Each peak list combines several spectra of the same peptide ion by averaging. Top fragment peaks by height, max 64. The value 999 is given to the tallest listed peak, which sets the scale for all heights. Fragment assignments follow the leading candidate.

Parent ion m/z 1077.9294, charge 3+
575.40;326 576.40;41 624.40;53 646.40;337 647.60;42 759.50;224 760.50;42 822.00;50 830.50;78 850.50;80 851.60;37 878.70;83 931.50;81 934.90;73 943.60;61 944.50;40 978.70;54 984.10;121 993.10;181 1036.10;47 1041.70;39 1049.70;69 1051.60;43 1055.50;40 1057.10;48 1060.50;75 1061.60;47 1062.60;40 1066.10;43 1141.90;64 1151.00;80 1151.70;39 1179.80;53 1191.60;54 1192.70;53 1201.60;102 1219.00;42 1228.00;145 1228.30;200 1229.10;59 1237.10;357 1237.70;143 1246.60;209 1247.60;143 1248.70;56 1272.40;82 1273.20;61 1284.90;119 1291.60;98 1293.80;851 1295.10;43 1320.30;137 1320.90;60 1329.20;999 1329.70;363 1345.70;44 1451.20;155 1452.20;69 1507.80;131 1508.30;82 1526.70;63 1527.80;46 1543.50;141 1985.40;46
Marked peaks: y5 (575.40) | y6 +A (646.40) | y7 +I (759.50) | y8 +A (830.50) | y9 +T (931.50) | y10 +E (1060.50) | b14++ (822.00) | b15++ +I (878.70) | b17++ +IS (978.70) | b18++ +D (1036.10) | b20++ +TE (1151.00) | b21++ +T (1201.60) | b22++ +A (1237.10) | b23++ +I (1293.80) | b24++ +A (1329.20) | b26++ +PF (1451.20) | b27++ +L (1507.80) | b28++ +A (1543.50) | y13-H2O (1345.70) | b22-H2O++ (1228.30) | b24-H2O++ (1320.30) | y5 M+1 (576.40) | y6 M+1 (647.60) | y7 M+1 (760.50) | y10 M+1 (1061.60)
Matches:
- LDPLIIAFDRPFLMIISDTETAIAPFLAK | secure
Mods: none
Calculated mass: 3230.7665 Da
Share of listed intensity explained: 60%
Cleavages seen: 13 of 28
Taxon: Rattus norvegicus
Order not shown by the fragments: L1-M14, I16-S17, P25-F26

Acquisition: Sample from Rattus norvegicus. Fragmentation was done with CID. MS2 resolution: low (0.5 m/z tolerance).